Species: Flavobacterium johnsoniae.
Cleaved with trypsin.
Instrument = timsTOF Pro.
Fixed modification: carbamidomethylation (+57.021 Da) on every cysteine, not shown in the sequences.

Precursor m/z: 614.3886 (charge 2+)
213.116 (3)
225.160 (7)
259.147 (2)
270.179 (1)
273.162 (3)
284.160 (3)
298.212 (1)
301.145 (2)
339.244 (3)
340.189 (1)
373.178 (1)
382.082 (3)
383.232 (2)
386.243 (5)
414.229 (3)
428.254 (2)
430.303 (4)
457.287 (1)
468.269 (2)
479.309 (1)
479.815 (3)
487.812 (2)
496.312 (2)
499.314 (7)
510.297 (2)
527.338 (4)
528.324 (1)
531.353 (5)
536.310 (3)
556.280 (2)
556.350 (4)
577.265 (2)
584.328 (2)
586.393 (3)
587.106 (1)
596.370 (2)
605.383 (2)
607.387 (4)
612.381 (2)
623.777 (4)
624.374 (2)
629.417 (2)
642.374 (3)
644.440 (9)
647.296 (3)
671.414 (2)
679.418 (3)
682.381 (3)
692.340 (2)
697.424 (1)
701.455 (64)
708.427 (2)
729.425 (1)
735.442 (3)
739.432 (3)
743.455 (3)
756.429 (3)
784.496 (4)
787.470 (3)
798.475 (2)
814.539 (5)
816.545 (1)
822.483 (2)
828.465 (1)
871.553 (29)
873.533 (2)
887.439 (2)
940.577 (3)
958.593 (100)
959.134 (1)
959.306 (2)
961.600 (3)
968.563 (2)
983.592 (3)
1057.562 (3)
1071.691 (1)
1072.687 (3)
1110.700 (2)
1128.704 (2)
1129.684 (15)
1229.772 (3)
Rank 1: VGISGLGLTLGIK
Probability: 50%
Runners-up: VGISGLGLTLGLK (prob. 50%)
The I/L forms fit the peaks equally well.
Interpreted peaks, assuming the first:
m/z 958.593: y_10
m/z 701.455: y_7
m/z 871.553: y_9
m/z 644.440: y_6
m/z 814.539: y_8
m/z 531.353: y_5
m/z 556.350: y_12-NH3^2
m/z 527.338: y_11-H2O^2
m/z 430.303: y_4
m/z 414.229: b_5
m/z 940.577: y_10-H2O
m/z 679.418: b_8-H2O
m/z 1128.704: y_12
m/z 1110.700: y_12-H2O
m/z 798.475: b_9
m/z 605.383: parent-H2O^2
m/z 968.563: b_11
m/z 270.179: b_3
m/z 697.424: b_8
m/z 1071.691: y_11